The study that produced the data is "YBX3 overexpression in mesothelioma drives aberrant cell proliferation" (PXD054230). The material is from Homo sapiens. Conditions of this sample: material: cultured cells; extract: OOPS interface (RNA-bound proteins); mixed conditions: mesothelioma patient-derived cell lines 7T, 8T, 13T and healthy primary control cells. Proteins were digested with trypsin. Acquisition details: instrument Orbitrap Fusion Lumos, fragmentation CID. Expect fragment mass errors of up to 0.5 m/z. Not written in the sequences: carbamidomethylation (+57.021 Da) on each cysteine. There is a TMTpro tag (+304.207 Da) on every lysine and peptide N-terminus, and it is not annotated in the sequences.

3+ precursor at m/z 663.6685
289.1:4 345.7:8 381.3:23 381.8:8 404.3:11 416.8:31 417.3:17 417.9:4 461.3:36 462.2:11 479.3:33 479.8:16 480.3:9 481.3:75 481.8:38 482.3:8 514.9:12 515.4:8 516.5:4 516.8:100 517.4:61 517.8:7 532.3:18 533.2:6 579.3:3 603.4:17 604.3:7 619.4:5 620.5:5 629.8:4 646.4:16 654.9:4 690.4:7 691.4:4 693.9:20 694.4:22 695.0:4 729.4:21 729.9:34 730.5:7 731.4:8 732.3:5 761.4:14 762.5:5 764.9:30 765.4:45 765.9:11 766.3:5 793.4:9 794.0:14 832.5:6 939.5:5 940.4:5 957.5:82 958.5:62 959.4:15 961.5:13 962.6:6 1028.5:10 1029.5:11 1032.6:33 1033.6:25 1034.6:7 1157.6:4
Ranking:
- TAAAAAAEAPEGAAAGDGGR (confidence 99%)
Mods: only the fixed ones
Monoisotopic mass: 1987.9884 Da
Precursor mass error: -2.4 ppm
Intensity explained: 66%
From protein: Oxytocin receptor (OXTR, P30559)
Residues: 235-254
Species: Homo sapiens
Identified fragments: y3 = 289.1, y4 = 404.3, y5 = 461.3, y6 = 532.3, y7 = 603.4, y9 = 731.4, y11 = 957.5, y11 2+ = 479.3, y12 = 1028.5, y12 2+ = 514.9, y13 = 1157.6, y13 2+ = 579.3, b4 = 619.4, b5 = 690.4, b6 = 761.4, b6 2+ = 381.3, b7 = 832.5, b7 2+ = 416.8, b8 = 961.5, b8 2+ = 481.3, b9 = 1032.6, b9 2+ = 516.8, b11 2+ = 629.8, b13 2+ = 693.9, b14 2+ = 729.4, b15 2+ = 764.9, b16 2+ = 793.4, y11-H2O = 939.5, y5 iso1 = 462.2, y6 iso1 = 533.2, y7 iso1 = 604.3, b5 iso1 = 691.4, y9 iso1 = 732.3, b6 iso1 = 762.5, y11 iso1 = 958.5, b8 iso1 = 962.6, b9 iso1 = 1033.6